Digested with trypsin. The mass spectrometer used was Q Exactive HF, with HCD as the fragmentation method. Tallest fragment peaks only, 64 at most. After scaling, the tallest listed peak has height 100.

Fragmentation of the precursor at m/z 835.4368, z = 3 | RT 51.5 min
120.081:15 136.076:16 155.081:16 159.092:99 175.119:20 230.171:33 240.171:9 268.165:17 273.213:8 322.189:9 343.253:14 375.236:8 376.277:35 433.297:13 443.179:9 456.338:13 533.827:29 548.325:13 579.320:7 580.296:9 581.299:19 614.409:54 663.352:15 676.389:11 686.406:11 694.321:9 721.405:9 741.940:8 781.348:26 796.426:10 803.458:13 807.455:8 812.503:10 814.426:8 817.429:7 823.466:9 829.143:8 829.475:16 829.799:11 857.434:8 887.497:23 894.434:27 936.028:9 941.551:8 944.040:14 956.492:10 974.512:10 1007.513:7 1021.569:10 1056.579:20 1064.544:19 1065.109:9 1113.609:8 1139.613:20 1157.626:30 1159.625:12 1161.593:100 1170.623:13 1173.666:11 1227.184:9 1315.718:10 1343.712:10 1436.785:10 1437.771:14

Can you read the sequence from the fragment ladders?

The 3+ precursor at m/z 835.4368 corresponds to a neutral mass of 2503.289 Da.

y series, C-terminal end first, starting from the mass of water plus a proton (19.018):
y1 175.119: +156.101 = R
y2 322.189: +147.070 = F
y ion 694.321: +372.132 = an open gap
y ion 781.348: +87.027 = S
y ion 894.434: +113.086 = L/I
y ion 1007.513: +113.079 = L/I
y ion 1064.544: +57.031 = G
y ion 1161.593: +97.049 = P
The whole peptide (MH+) lies 1342.70 above the last y ion, matching an open gap

Take a proton (1.007) as the start and read the b series from the N-terminus:
b1 343.253: +342.246 = L/I with the terminal +229.16
b2 456.338: +113.085 = L/I
b4 614.409: +158.071 = a gap that could be A + S, or G + T
b6 812.503: +198.094 = a gap that could be P + T
b7 941.551: +129.048 = E
b8 1056.579: +115.028 = D
b9 1157.626: +101.047 = T
b10 1343.712: +186.086 = W

What the steps support is (+229.16)-LL<gap 158.071><gap 198.094>EDTWPGLLS<gap 372.132>FR; they leave the rest open. Read L as L or I.

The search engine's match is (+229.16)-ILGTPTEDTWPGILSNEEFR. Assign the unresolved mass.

GT weighs 158.069, for the gap of 158.071.
PT weighs 198.100, for the gap of 198.094.
NEE weighs 372.128, for the gap of 372.132.
Calculated mass 2503.280 Da; observed 2503.289 Da.

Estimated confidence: very strong, 99%
Assigned peaks:
y1 175.119
y2 322.189
y5 694.321
y6 781.348
y7 894.434
y8 1007.513
y9 1064.544
y10 1161.593
y10++ 581.299
b1 343.253
b2 456.338
b4 614.409
b6 812.503
b7 941.551
b8 1056.579
b9 1157.626
b10 1343.712
b9-H2O 1139.613
a10 1315.718
internal-PG 155.081
internal-PGI 268.165
internal-PTED 443.179
F immonium 120.081
W immonium 159.092
whole tag 230.171